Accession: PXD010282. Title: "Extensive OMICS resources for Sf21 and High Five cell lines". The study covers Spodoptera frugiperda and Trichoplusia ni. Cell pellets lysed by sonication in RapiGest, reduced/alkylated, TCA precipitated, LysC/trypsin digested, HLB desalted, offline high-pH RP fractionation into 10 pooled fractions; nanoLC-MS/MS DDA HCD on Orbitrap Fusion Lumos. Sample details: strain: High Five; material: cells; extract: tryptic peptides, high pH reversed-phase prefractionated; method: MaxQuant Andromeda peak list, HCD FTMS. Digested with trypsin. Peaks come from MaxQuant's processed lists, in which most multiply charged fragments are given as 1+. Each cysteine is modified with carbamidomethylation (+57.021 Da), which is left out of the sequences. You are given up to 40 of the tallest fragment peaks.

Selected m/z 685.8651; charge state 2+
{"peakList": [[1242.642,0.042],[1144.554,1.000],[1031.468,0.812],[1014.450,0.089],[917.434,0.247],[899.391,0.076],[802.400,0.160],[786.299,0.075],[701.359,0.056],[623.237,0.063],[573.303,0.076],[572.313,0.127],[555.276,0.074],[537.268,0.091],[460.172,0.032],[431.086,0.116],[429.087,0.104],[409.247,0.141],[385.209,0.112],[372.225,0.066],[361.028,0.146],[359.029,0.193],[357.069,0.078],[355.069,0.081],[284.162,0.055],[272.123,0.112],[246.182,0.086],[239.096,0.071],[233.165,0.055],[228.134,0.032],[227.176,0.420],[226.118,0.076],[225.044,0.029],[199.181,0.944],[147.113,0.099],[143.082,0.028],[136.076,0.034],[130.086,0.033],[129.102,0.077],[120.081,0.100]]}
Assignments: 147.113 = y1 +K, 246.182 = y2 +V, 409.247 = y3 +Y, 572.313 = y4 +Y, 701.359 = y5 +E, 802.400 = y6 +T, 917.434 = y7 +D, 1031.468 = y8 +N, 1144.554 = y9 +I, 227.176 = b2 +LI, 129.102 = y1-18, 130.086 = y1-17, 555.276 = y4-17, 1014.450 = y8-17, 199.181 = a2, 228.134 = int(IN), 460.172 = int(NDTE), 136.076 = imm. Y
Hits: {"LIINDTEYYVK": 0.99}
Calculated mass: 1369.7129 Da; Precursor error: +2.0 ppm; Explained intensity: 71%; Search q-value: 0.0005